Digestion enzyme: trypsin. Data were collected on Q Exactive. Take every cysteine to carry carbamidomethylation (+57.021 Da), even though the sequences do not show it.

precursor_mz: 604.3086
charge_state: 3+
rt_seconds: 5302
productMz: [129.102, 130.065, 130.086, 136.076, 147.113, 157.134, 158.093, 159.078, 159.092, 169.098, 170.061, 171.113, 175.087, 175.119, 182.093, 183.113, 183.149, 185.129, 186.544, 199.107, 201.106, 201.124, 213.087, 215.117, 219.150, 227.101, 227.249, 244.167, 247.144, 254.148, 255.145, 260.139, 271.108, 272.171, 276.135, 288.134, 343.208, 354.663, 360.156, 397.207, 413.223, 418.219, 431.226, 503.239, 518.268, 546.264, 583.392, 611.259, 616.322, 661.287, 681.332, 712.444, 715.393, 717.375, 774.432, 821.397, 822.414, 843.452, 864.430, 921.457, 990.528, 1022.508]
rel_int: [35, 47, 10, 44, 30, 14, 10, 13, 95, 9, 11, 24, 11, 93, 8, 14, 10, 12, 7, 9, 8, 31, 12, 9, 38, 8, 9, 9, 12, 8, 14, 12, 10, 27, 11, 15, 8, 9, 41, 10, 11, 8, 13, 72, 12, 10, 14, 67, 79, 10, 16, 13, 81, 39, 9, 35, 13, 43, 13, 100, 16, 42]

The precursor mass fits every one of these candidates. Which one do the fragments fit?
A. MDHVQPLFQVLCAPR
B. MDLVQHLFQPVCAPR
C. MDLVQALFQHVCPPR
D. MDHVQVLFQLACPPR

Best fit: A

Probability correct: 0.99
Assigned peaks: y1+ = 175.12, y6+ = 715.39, y5+ = 616.32, y4+ = 503.24, b5+ = 611.26, y7+ = 843.45, b7+ = 821.40, y2+ = 272.17, y8+ = 990.53, y2-NH3+ = 255.15, y1-NH3+ = 158.09, b6++ = 354.66, y3+ = 343.21